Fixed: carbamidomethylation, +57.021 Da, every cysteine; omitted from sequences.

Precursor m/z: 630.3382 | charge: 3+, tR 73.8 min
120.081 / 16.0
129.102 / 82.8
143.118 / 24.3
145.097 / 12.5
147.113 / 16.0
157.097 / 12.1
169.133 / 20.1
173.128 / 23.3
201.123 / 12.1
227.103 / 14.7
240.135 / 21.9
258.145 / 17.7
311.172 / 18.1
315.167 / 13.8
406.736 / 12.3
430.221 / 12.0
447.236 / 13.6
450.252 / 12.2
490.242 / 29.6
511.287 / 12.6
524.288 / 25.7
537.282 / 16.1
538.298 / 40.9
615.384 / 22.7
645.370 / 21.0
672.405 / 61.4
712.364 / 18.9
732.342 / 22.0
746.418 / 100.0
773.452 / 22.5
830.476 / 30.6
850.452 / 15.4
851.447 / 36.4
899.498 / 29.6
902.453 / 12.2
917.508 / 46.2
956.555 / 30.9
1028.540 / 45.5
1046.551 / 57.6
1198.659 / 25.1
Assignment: GVTATVNSIESGTGGANLLK
Conf.: 99%
Modified residues: none
Molecular formula: C79H137N23O30
Monoisotopic mass: 1887.9902 Da
Precursor error: +1.4 ppm
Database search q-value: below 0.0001
Protein's organism: Pisum sativum
Observed mass: 1887.993 Da
Residues the ladder does not order: G1-V2, A4-I9, G15-L19
Identified fragments: {"147.11": "y1", "615.38": "y6", "672.41": "y7", "773.45": "y8", "830.48": "y9", "917.51": "y10", "1046.55": "y11", "157.10": "b2", "258.15": "b3", "406.74": "y9-H2O^2+", "899.50": "y10-H2O", "450.25": "y10-H2O^2+", "1028.54": "y11-H2O", "240.14": "b3-H2O", "311.17": "b4-H2O", "511.29": "b6-H2O", "712.36": "b8-H2O", "129.10": "a2", "173.13": "internal VT-CO", "201.12": "internal VT", "315.17": "internal TVN"}

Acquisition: Sample from Lathyrus oleraceus. Conditions of this sample: material: chloroplast membrane fraction; extract: sucrose gradient membrane fraction, in-gel tryptic digest. Proteolytic enzyme: trypsin. The data come from Orbitrap Eclipse.